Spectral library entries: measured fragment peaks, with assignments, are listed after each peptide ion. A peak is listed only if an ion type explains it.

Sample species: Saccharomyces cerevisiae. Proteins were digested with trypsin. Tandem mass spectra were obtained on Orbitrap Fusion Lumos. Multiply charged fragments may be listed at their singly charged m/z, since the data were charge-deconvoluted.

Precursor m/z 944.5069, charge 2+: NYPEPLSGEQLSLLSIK
183.149 7 int. PL-CO
199.108 8 int. PE-CO
201.123 1 int. LS
211.144 4 int. PL
227.103 16 int. PE
250.119 29 a2
260.197 1 y2
278.114 5 b2
280.166 1 int. PLS-H2O
298.177 4 int. PLS
324.156 3 int. PEP
347.230 7 y3
375.168 5 b3
390.167 1 int. YPE
437.241 2 int. PEPL
460.313 4 y4
484.241 1 int. PLSGE
487.184 2 b4-NH3
504.211 1 b4
524.275 1 int. PEPLS
573.398 2 y5
612.301 2 int. PLSGEQ
660.431 8 y6
773.515 5 y7
901.574 5 y8
1030.616 3 y9
1087.638 15 y10
1156.656 3 y11-H2O
1174.670 31 y11
1287.753 6 y12
1366.796 9 y13-H2O
1384.808 100 y13
1495.847 2 y14-H2O
1513.848 4 y14
1592.891 3 y15-H2O
1610.903 34 y15
1773.968 4 y16
Match confidence: 0.99